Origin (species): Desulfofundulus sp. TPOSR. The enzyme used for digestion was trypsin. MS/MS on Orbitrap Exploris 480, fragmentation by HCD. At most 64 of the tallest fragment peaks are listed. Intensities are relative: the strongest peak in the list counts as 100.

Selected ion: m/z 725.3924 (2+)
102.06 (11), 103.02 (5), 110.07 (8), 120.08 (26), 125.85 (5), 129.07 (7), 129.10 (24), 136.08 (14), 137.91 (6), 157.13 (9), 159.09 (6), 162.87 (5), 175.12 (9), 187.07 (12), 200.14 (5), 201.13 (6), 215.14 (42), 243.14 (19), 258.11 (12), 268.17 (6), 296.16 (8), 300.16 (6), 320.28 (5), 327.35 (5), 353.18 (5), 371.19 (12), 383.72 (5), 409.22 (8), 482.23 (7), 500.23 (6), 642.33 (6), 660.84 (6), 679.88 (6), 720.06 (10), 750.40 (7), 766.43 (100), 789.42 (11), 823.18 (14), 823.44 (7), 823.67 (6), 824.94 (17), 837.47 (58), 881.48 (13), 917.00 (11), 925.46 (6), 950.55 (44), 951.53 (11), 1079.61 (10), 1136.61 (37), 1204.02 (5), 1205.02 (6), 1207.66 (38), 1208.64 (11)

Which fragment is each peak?
175.12: y1 +R
409.22: y3 +SF
766.43: y6 +PFL
383.72: y6++
837.47: y7 +A
950.55: y8 +L
1079.61: y9 +E
1136.61: y10 +G
1207.66: y11 +A
243.14: b2 +EL
371.19: b4 +AG
500.23: b5 +E
296.16: b3-H2O
353.18: b4-H2O
482.23: b5-H2O
102.06: a1
215.14: a2
129.07: internal AG
187.07: internal GE
201.13: internal LS
258.11: internal AGE
300.16: internal GEL
120.08: immonium F

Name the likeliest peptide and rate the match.
ELAGELAPFLSFR
Assignment confidence: confident, 99%
Alternative assignments: none in contention

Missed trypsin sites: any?
No.

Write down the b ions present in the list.
b2, b4 and b5.